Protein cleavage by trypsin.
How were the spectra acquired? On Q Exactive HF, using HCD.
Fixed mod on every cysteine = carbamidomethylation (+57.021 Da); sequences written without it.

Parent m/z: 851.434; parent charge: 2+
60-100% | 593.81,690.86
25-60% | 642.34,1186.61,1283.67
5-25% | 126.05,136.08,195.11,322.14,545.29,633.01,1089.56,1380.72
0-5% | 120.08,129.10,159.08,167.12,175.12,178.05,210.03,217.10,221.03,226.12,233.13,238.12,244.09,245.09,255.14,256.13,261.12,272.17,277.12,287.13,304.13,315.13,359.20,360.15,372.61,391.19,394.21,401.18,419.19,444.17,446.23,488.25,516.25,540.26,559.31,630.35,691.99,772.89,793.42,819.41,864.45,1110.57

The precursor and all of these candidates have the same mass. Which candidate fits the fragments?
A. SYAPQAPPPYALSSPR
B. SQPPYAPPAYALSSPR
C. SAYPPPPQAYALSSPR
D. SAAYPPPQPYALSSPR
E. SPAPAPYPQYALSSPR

Candidate C, SAYPPPPQAYALSSPR.

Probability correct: 99%
Assignments:
| m/z | ion |
|---|---|
| 136.08 | Imm-Y |
| 159.08 | b2 |
| 167.12 | int. PP-CO |
| 175.12 | y1 |
| 195.11 | int. PP |
| 226.12 | int. PQ |
| 233.13 | int. YP-CO |
| 255.14 | y2-NH3 |
| 261.12 | int. YP |
| 272.17 | y2 |
| 304.13 | b3-H2O |
| 322.14 | b3 |
| 359.20 | y3 |
| 391.19 | a4 |
| 394.21 | int. PPQA |
| 401.18 | b4-H2O |
| 419.19 | b4 |
| 446.23 | y4 |
| 488.25 | a5 |
| 516.25 | b5 |
| 545.29 | y10²⁺ |
| 593.81 | y11²⁺ |
| 630.35 | y6 |
| 642.34 | y12²⁺ |
| 690.86 | y13²⁺ |
| 793.42 | y7 |
| 864.45 | y8 |
| 1089.56 | y10 |
| 1186.61 | y11 |
| 1283.67 | y12 |
| 1380.72 | y13 |